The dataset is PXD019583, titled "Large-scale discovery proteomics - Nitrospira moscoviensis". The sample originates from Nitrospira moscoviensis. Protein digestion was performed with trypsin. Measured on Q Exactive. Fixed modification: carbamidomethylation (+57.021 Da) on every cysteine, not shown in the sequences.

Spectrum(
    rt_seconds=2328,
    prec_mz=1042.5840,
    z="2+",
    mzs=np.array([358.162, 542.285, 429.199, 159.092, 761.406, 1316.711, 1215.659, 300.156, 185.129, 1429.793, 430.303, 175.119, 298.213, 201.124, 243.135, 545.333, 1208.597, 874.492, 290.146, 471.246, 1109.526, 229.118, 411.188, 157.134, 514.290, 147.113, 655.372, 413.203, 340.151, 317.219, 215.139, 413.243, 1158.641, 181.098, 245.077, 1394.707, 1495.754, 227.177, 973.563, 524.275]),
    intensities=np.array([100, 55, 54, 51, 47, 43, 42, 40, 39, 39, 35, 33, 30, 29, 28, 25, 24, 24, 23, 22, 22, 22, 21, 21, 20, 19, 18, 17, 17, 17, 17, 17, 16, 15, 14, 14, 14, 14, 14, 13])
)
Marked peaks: 147.113 (y1+ +K); 317.219 (y3+ +GI); 430.303 (y4+ +L); 545.333 (y5+ +D); 761.406 (y7+ +SE); 874.492 (y8+ +I); 973.563 (y9+ +V); 1158.641 (y11+ +GQ); 1215.659 (y12+ +G); 1316.711 (y13+ +T); 1429.793 (y14+ +L); 243.135 (b2+ +LE); 358.162 (b3+ +D); 471.246 (b4+ +I); 542.285 (b5+ +A); 655.372 (b6+ +I); 340.151 (b3-H2O+); 524.275 (b5-H2O+); 215.139 (a2+); 514.290 (a5+); 157.134 (internal IA-CO); 185.129 (internal IA); 201.124 (internal IS); 227.177 (internal IL); 229.118 (internal DI); 245.077 (internal ED); 298.213 (internal IAI); 300.156 (internal DIA); 413.243 (internal DIAI); 429.199 (internal EDIA)
Peptide candidates:
- LEDIAILTGGQVISEDLGIK 99%
Elemental formula: C92H158N22O32
Calculated mass: 2083.1413 Da
Explained intensity: 79%
Cleavages seen: 15 of 19
Taxon: Nitrospira moscoviensis
Order not fixed by the main ion series: L1-E2, G10-Q11, S14-E15, G18-I19